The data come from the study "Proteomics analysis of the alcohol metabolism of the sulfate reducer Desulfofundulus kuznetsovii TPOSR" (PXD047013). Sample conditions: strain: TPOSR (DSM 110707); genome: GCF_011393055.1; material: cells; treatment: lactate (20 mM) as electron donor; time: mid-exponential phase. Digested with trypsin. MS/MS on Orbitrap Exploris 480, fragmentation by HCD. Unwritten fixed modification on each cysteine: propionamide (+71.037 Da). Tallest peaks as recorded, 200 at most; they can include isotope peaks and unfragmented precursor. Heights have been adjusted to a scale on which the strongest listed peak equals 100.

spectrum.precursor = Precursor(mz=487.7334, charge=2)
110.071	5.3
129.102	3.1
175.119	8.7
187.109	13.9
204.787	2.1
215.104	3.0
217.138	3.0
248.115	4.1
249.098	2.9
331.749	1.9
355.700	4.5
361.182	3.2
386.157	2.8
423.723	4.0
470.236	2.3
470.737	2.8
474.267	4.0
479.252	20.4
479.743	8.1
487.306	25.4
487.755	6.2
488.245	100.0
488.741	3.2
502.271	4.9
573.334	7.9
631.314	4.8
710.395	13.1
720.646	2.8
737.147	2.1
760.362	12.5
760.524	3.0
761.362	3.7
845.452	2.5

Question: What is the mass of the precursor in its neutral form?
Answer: 973.452 Da, found by subtracting 1.00728 from the m/z and multiplying the difference by 2.

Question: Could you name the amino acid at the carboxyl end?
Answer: R, that is, arginine.

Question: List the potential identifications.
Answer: DVEEAQQR, 98%

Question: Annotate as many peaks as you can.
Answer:
y1	175.119
a2	187.109
b2	215.104
y4	502.271
y5	631.314
y6	760.362
y6 isotope	761.362

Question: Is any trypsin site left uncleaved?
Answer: Zero missed sites.

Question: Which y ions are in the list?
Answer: y1, y4, y5 and y6.

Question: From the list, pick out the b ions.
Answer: b2.